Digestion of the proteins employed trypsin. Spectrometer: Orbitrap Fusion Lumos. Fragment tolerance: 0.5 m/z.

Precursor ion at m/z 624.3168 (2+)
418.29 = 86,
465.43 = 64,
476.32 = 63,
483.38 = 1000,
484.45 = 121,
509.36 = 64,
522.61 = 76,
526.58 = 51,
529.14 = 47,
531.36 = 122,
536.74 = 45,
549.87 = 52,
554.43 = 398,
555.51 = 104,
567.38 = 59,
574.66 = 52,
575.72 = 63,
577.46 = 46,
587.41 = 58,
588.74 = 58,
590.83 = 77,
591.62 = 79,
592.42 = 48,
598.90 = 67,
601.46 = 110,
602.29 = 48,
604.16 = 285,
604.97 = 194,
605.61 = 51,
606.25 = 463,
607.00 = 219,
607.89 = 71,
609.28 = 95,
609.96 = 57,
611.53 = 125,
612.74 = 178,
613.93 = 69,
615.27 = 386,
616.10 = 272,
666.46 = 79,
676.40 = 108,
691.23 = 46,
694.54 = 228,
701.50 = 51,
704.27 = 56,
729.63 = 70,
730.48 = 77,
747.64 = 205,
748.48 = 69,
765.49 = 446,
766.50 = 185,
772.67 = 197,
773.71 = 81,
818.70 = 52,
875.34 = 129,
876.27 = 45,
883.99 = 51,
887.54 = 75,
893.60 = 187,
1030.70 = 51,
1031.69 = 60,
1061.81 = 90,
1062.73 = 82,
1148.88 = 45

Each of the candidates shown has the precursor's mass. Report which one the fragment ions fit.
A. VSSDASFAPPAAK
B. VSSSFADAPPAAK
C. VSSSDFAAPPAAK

VSSSDFAAPPAAK, listed as C. Matching b and y ions: 10 for A, 10 for B and 12 for C.

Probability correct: 0.99
Ion assignments:
ion	m/z
y5-H2O+	465.43
b5+	476.32
y5+	483.38
y5+ isotope	484.45
y11++	531.36
y6+	554.43
y6+ isotope	555.51
p-H2O++	615.27
b7-H2O+	676.40
b7+	694.54
b8-H2O+	747.64
b8-H2O+ isotope	748.48
b8+	765.49
b8+ isotope	766.50
y8+	772.67
y8+ isotope	773.71
y9+	887.54
b11+	1030.70
y11+	1061.81